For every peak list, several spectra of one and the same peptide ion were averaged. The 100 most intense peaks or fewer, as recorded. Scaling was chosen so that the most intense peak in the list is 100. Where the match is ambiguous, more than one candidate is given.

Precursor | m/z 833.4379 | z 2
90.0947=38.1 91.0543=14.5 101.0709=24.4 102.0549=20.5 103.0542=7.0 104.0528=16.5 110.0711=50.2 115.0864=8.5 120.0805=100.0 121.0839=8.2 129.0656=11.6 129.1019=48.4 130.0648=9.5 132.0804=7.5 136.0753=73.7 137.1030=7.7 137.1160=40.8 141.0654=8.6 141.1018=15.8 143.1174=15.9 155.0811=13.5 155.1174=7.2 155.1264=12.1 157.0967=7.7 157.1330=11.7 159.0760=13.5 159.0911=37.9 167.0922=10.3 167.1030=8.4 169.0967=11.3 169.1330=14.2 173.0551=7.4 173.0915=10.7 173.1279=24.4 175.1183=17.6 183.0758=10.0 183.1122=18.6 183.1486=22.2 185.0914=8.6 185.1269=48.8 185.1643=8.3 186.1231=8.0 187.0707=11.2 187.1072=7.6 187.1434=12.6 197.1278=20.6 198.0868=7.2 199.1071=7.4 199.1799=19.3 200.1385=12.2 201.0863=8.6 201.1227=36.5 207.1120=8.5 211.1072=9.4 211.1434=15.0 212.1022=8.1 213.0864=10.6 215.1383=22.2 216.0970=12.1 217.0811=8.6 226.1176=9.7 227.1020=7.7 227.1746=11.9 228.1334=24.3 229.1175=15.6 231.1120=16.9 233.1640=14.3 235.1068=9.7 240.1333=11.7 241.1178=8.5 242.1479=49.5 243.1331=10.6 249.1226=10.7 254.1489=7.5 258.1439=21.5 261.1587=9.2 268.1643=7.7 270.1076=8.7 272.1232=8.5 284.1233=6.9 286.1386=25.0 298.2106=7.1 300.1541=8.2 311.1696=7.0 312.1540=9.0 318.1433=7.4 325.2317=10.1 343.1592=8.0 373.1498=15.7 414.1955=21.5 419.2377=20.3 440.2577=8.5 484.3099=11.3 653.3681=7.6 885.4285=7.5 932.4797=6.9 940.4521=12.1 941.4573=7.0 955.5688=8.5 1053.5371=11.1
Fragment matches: 155.13 is y1, 325.23 is y3, 440.26 is y4, 653.37 is y6, 137.12 is y1-H2O, 159.09 is W immonium
Possible identities:
* NGLLWDNSLNVDGIK[Label:13C(6)15N(2)]: 0.85
* something else: 0.15
Elemental formula: C67[13C]6H116N18[15N]2O24 | Monoisotopic mass: 1664.8613 Da | Share of listed intensity explained: 7% | Backbone bonds with an ion: 4 of 14 | Source protein: D-alanyl-D-alanine carboxypeptidase DacA (dacA, P0AEB2) | Location: 228-242 | Taxon: Escherichia coli | Stretches of unproven order: N1-L9, N10-V11, G13-I14

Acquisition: Sample source (organism): Escherichia coli. Fragmentation = HCD.